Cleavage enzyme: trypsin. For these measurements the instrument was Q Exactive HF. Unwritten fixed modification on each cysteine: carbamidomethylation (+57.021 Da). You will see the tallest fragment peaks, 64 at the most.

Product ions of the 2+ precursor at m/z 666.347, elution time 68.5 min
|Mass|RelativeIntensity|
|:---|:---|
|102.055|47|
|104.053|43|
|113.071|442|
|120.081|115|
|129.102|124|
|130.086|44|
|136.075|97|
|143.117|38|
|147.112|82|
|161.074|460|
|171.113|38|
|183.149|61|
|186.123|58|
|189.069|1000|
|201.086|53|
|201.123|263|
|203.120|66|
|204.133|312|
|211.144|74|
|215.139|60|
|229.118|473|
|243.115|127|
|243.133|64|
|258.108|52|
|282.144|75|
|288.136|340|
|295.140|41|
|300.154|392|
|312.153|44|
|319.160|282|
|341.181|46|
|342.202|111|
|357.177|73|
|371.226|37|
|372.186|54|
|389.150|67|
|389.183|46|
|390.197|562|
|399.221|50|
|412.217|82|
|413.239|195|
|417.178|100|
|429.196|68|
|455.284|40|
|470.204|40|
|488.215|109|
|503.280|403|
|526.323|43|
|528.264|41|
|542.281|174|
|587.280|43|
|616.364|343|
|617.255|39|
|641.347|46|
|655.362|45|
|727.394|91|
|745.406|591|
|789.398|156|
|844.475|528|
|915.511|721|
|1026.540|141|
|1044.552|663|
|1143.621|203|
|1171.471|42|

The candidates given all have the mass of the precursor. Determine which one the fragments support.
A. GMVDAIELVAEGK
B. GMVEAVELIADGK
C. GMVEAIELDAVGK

Chosen: B (GMVEAVELIADGK).

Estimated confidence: secure
What each peak is: 189.069 [b(2)] | 915.511 [y(9)] | 1044.552 [y(10)] | 745.406 [y(7)] | 390.197 [y(4)] | 844.475 [y(8)] | 229.118 [VE internal] | 161.074 [a(2)] | 503.280 [y(5)] | 300.154 [VEA internal] | 616.364 [y(6)] | 288.136 [b(3)] | 204.133 [y(2)] | 319.160 [y(3)] | 201.123 [VE-CO internal] | 1143.621 [y(11)] | 413.239 [AVEL internal] | 1026.540 [y(10)-H2O] | 129.102 [y(1)-H2O] | 342.202 [VEL internal] | 488.215 [b(5)] | 417.178 [b(4)] | 727.394 [y(7)-H2O] | 147.112 [y(1)] | 282.144 [VEA-H2O internal] | 357.177 [IADG internal] | 429.196 [EAVE internal] | 243.133 [EL internal] | 215.139 [EL-CO internal] | 186.123 [y(2)-H2O] | 372.186 [y(4)-H2O] | 201.086 [EA internal] | 399.221 [VEAV internal] | 102.055 [imm. E] | 389.183 [a(4)] | 130.086 [y(1)-NH3] | 104.053 [imm. M] | 587.280 [b(6)] | 470.204 [b(5)-H2O] | 455.284 [VELI internal] | 171.113 [AV internal] | 143.117 [AV-CO internal]